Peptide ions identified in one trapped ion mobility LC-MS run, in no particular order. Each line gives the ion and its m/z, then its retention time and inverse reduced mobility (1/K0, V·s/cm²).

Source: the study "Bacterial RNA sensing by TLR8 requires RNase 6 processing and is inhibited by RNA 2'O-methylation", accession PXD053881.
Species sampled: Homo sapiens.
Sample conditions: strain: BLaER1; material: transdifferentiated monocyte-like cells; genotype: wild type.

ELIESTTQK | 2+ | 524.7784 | 12.7 min | 0.845
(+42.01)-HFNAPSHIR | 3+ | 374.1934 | 18.3 min | 0.719
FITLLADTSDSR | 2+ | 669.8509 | 63.0 min | 0.953
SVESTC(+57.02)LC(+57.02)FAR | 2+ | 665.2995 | 40.6 min | 0.948
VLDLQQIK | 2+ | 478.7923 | 41.9 min | 0.820
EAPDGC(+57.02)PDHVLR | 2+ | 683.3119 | 16.3 min | 0.961
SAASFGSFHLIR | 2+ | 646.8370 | 55.3 min | 0.981
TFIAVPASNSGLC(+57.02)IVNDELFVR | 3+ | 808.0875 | 87.4 min | 1.046
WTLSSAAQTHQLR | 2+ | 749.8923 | 37.1 min | 1.060
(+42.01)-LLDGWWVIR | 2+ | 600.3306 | 94.4 min | 0.890
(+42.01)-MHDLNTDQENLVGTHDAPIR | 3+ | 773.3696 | 50.5 min | 0.966
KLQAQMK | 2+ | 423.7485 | 3.6 min | 0.763
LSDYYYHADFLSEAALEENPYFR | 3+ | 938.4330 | 84.7 min | 1.006
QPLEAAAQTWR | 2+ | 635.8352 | 40.5 min | 0.944
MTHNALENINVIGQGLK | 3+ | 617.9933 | 62.4 min | 0.817
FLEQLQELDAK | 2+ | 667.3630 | 66.6 min | 0.958
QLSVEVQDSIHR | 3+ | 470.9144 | 32.9 min | 0.769
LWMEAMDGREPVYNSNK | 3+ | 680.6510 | 54.7 min | 0.850
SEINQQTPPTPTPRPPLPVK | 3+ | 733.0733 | 47.0 min | 0.872
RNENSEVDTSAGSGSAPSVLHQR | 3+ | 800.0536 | 20.5 min | 1.065
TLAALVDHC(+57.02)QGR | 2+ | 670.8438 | 27.5 min | 1.009
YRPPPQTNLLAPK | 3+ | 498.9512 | 33.0 min | 0.772
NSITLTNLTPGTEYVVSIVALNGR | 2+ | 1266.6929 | 89.5 min | 1.321
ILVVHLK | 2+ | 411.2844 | 27.2 min | 0.800
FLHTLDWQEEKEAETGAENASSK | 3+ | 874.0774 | 47.9 min | 0.963
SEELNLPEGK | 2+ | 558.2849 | 29.6 min | 0.860
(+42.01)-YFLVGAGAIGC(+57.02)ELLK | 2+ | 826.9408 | 94.0 min | 1.171
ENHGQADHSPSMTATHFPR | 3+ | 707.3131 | 16.1 min | 0.919
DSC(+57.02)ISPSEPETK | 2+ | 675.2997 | 15.7 min | 0.947
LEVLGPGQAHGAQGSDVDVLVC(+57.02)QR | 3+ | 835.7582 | 60.6 min | 0.953
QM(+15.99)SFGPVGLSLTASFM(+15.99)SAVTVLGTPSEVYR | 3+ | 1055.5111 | 86.5 min | 1.130
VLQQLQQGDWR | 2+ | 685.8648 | 44.3 min | 0.959
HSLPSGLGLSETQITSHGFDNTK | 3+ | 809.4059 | 56.2 min | 1.091
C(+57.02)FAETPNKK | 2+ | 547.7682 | 6.9 min | 0.876
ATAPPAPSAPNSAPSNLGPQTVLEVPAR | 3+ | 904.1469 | 68.6 min | 1.004
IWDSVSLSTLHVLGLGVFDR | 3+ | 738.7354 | 90.4 min | 0.906
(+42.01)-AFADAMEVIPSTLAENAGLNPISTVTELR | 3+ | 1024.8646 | 95.2 min | 1.059
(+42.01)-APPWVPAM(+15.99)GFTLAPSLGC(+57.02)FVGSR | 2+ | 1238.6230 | 92.4 min | 1.300
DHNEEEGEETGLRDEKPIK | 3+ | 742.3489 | 14.5 min | 0.901